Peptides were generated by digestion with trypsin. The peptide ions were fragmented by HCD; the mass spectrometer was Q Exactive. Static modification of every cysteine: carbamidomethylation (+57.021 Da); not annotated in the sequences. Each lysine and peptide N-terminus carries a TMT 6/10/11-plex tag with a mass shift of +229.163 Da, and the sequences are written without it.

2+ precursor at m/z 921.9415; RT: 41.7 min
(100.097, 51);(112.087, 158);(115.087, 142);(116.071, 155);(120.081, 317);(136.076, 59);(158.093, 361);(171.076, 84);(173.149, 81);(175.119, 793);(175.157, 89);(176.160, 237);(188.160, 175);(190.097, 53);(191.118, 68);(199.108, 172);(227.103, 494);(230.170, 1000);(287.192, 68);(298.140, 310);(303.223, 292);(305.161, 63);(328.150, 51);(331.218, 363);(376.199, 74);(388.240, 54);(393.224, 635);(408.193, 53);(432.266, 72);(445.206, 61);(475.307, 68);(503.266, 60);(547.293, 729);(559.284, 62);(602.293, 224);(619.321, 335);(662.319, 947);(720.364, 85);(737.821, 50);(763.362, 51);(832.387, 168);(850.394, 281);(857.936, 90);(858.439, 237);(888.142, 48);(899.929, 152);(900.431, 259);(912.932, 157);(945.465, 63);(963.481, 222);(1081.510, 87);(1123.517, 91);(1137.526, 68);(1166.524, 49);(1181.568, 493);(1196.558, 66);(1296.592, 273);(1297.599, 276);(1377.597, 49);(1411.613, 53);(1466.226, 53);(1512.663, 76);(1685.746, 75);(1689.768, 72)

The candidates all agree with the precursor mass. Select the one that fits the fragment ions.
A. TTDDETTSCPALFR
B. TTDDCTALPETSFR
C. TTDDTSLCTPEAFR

C
b and y ions matched to peaks: 9 for A, 9 for B and 16 for C.

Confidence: 99%
Fragment annotation:
imm(R-17) 112.087
imm(F) 120.081
y(1)-17 158.093
y(1) 175.119
int TP 199.108
int PE 227.103
whole tag 230.170
int PEA 298.140
a(1) 303.223
y(2)-17 305.161
int TPE 328.150
b(1) 331.218
y(3)-17 376.199
y(3) 393.224
b(2) 432.266
int PEAF 445.206
b(3) 547.293
y(5)-17 602.293
y(5) 619.321
b(4) 662.319
y(6) 720.364
b(5) 763.362
b(6)-18 832.387
b(6) 850.394
parent-18^2+ 912.932
b(7)-18 945.465
b(7) 963.481
b(8) 1123.517
y(10) 1181.568
y(11) 1296.592
y(11) isotope 1297.599
y(12) 1411.613
y(13) 1512.663